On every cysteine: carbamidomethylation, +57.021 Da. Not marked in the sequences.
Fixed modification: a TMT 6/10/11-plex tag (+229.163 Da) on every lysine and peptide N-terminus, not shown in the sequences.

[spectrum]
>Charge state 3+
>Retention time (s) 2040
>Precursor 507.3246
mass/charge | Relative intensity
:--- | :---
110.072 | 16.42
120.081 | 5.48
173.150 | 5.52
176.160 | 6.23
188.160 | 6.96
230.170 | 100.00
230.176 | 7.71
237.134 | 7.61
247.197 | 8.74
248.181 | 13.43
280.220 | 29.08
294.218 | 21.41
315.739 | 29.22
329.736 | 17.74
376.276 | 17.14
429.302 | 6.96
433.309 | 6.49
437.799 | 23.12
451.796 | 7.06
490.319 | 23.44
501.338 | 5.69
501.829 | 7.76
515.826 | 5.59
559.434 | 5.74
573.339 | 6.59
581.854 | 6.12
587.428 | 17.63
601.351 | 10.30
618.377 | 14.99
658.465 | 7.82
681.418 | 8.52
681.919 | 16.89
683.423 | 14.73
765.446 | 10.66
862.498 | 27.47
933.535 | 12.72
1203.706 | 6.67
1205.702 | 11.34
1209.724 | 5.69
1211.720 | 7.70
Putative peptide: KAPFQNK (99%)
Modified residues: only the fixed ones
Precursor mass error: +1.9 ppm
Explained intensity: 54%
Backbone bonds with an ion: 6 of 6
Source protein: Zinc finger RNA-binding protein (ZFR, Q96KR1)
Location: 311-317
Neutral mass: 1518.952 Da
Residues the ladder does not order: none
Identified fragments: 376.276: y1; 490.319: y2; 618.377: y3; 765.446: y4; 862.498: y5; 933.535: y6; 587.428: b1; 294.218: b1 2+; 658.465: b2; 329.736: b2 2+; 451.796: b4 2+; 515.826: b5 2+; 601.351: y3-NH3; 559.434: a1; 120.081: Imm-F; 230.170: intact tag

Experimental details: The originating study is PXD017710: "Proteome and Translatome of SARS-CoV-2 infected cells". The analysed material came from Homo sapiens. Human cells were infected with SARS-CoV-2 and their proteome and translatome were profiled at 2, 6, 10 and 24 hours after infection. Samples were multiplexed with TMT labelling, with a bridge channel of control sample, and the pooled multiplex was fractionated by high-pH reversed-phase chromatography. The sample: run type: fraction series; material: cells; fraction: 8. Digestion protease: trypsin. Data were collected with HCD fragmentation on Q Exactive HF.